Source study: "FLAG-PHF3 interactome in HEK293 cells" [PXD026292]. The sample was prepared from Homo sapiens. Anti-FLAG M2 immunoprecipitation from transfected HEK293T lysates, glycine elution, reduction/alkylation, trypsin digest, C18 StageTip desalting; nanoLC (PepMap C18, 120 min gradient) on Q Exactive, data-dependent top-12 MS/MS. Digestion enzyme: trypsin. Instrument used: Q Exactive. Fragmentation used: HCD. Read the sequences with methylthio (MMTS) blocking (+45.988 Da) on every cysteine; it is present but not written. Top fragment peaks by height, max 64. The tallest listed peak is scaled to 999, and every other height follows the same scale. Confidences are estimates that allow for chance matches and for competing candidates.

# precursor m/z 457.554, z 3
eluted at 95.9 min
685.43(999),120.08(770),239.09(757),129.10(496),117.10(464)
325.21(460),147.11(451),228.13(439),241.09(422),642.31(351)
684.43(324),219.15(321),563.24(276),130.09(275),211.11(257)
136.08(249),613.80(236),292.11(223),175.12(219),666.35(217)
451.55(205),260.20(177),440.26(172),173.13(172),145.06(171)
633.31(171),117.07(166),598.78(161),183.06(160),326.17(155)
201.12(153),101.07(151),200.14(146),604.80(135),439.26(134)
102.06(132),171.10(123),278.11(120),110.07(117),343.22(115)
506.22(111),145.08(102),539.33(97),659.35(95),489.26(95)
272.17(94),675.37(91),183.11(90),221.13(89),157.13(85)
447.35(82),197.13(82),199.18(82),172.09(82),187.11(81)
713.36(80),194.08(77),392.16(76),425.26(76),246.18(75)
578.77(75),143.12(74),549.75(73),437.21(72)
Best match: SGSALELSVENVK, carrying a calcium ion in place of two protons (+37.947 Da) at an undetermined site (90%)
From protein: Protein phosphatase 1B (PPM1B, O75688) | Taxon: Homo sapiens | Neutral mass: 1369.640 Da
Identified fragments: 102.06 immonium E, 117.07 a2, 129.10 y1-H2O, 130.09 y1-NH3, 145.06 b2, 147.11 y1, 246.18 y2, 451.55 precursor-H2O+++, 489.26 y4, 604.80 y11-H2O++, 613.80 y11++, 633.31 y12-H2O++, 642.31 y12++, 675.37 y6